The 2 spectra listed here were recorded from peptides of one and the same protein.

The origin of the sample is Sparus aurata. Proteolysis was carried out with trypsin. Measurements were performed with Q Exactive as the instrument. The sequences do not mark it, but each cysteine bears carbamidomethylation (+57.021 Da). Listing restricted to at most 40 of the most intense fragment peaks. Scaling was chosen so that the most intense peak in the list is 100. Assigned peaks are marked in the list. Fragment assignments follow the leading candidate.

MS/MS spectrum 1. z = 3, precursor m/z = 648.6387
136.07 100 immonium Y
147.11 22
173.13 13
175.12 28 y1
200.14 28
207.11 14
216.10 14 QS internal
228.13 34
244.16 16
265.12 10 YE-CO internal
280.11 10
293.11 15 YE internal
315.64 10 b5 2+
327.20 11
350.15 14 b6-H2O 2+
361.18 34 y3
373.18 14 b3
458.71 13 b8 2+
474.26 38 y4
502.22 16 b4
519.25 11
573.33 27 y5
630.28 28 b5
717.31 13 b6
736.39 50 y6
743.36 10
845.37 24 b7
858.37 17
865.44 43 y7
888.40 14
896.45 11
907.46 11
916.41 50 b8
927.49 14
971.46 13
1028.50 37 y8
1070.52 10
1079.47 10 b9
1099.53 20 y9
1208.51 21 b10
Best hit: RTDEQSQAYEYVLGER
ID confidence: 0.99
Other contenders: none found

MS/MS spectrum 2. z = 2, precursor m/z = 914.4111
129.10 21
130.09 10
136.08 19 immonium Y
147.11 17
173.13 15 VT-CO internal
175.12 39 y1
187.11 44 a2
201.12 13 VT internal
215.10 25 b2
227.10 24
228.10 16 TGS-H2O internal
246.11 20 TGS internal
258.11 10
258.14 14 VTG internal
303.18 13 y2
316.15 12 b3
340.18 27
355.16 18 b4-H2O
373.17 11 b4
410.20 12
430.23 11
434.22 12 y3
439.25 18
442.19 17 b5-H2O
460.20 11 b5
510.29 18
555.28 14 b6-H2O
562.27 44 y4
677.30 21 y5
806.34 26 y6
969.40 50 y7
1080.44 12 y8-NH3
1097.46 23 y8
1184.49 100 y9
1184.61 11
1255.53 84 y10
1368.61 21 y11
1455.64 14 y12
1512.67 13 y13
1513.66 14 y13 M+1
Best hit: DVTGSLASQYEDQMQR
ID confidence: 0.99
Other contenders: none found

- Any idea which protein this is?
  Complement C3-like (LOC115582832, A0A671XQY0).